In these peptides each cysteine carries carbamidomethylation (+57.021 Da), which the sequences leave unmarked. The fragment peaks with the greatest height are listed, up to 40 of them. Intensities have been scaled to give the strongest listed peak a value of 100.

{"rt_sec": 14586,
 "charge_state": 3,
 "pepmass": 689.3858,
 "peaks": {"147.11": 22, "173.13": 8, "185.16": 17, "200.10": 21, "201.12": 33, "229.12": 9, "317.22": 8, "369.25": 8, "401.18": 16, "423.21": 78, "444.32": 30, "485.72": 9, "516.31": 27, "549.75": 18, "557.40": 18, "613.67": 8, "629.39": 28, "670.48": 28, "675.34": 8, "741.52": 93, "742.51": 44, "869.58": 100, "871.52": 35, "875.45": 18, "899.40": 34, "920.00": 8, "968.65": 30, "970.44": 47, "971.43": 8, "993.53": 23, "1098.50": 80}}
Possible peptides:
1. VWHPYSEAQVQALIALLK - very strong
Theoretical neutral mass: 2065.1360 Da | Share of listed intensity explained: 67% | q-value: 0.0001 | Source protein: N-acetylmuramoyl-L-alanine amidase (amiD, Q88RJ9) | Position in protein: 122-139 | Order taken from the database: V1-H3, P4-E7, A15-L17
Assignments:
147.11  y1
200.10  int. AQ
369.25  int. ALIA
423.21  b3
444.32  y4
485.72  b8(2+)
549.75  b9(2+)
557.40  y5
670.48  y6
741.52  y7
869.58  y8
899.40  b7
968.65  y9
970.44  b8
1098.50  b9

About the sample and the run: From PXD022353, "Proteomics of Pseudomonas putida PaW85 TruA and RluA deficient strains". The biological source of the sample is Pseudomonas putida KT2440. Recorded for this sample: strain: PaW85 (KT2440 isogenic); material: whole cells; genotype: truA deletion; medium: M9 glucose + casamino acids; time: mid-log phase. Protein cleavage by trypsin. For these measurements the instrument was LTQ Orbitrap XL.